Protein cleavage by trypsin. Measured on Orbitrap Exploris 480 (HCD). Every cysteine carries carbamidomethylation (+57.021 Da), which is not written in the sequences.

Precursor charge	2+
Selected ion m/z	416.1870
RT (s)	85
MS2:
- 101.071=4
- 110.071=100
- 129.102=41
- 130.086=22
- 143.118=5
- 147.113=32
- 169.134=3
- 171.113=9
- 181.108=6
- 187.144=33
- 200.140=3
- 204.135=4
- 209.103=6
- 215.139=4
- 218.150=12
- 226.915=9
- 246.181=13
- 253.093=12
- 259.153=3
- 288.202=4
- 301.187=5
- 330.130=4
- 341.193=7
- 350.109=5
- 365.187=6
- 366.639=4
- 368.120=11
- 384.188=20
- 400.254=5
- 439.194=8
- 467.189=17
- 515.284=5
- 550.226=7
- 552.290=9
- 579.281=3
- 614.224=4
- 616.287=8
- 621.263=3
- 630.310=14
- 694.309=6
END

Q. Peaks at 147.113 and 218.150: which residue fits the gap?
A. The separation is 71.037, consistent with alanine (A) at residue mass 71.037.

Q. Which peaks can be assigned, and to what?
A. 110.071 = imm(H), 129.102 = y1-H2O, 130.086 = y1-NH3, 147.113 = y1, 200.140 = y2-H2O, 218.150 = y2, 253.093 = b2, 301.187 = y3-CH4SO, 330.130 = internal DDV, 350.109 = b3-H2O, 365.187 = y3, 368.120 = b3, 384.188 = precursor-CH4SO 2+, 400.254 = y4-CH4SO, 439.194 = a4, 467.189 = b4, 515.284 = y5-CH4SO, 550.226 = b5-CH4SO, 579.281 = y5, 614.224 = b5, 621.263 = b6-CH4SO, 630.310 = y6-CH4SO, 694.309 = y6

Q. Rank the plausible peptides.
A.
- HDDVM(+15.99)AK, 99%

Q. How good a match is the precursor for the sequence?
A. m/z calculated: 416.1869. Resulting error: +0.2 ppm.

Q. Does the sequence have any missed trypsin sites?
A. No.